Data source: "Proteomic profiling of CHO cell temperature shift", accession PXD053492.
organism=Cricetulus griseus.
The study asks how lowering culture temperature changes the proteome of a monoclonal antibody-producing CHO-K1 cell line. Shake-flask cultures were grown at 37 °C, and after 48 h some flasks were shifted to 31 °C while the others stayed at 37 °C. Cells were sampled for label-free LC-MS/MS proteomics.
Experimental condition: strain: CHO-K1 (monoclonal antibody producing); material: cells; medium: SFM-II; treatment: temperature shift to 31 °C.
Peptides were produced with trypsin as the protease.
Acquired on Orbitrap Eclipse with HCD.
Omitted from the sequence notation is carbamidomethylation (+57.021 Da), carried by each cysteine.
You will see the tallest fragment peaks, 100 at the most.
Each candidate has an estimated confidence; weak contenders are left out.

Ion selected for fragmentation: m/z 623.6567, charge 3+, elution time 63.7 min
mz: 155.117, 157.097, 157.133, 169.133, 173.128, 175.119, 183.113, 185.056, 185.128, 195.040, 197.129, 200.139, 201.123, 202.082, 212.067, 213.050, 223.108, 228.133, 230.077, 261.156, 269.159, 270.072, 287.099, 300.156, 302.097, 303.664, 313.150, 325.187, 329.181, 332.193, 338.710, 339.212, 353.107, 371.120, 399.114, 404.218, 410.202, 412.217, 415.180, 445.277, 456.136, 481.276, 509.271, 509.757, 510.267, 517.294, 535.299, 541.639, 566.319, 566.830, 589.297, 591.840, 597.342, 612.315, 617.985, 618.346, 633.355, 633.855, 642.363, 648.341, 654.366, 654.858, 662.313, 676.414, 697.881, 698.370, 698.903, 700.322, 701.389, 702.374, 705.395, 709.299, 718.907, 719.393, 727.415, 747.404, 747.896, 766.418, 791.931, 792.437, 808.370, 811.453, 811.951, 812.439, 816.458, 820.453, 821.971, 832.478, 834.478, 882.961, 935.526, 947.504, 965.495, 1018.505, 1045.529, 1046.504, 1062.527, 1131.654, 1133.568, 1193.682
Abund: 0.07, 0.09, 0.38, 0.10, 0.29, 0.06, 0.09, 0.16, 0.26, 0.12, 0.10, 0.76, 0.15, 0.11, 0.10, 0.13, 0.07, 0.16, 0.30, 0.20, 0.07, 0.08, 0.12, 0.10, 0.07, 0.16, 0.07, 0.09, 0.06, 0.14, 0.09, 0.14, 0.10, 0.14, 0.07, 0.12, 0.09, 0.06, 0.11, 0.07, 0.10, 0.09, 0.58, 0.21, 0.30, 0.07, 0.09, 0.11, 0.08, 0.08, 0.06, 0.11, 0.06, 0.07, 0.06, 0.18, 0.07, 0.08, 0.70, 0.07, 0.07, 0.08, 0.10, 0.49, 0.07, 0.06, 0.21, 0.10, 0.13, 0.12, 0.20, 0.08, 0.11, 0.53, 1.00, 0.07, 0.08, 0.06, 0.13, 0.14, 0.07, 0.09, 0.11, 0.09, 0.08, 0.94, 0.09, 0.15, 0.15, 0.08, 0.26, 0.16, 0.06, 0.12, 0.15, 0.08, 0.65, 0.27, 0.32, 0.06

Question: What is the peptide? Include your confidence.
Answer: {"DNGEGITLFRPSHLANK": 0.99}

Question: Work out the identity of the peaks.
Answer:
  261.156 y2 +NK
  332.193 y3 +A
  445.277 y4 +L
  766.418 y7 +PSH
  535.299 y9²⁺ +FR
  591.840 y10²⁺ +L
  642.363 y11²⁺ +T
  698.903 y12²⁺ +I
  727.415 y13²⁺ +G
  791.931 y14²⁺ +E
  820.453 y15²⁺ +G
  230.077 b2 +DN
  287.099 b3 +G
  633.355 y11-H2O²⁺
  633.855 y11-NH3²⁺
  718.907 y13-NH3²⁺
  811.453 y15-H2O²⁺
  212.067 b2-H2O
  213.050 b2-NH3
  270.072 b3-NH3
  399.114 b4-NH3
  456.136 b5-NH3
  202.082 a2
  617.985 precursor-NH3³⁺
  300.156 EGI internal
  792.437 y14²⁺ iso1
  811.951 y15-H2O²⁺ iso1

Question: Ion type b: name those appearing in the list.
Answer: b2 and b3.

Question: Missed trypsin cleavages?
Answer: None present.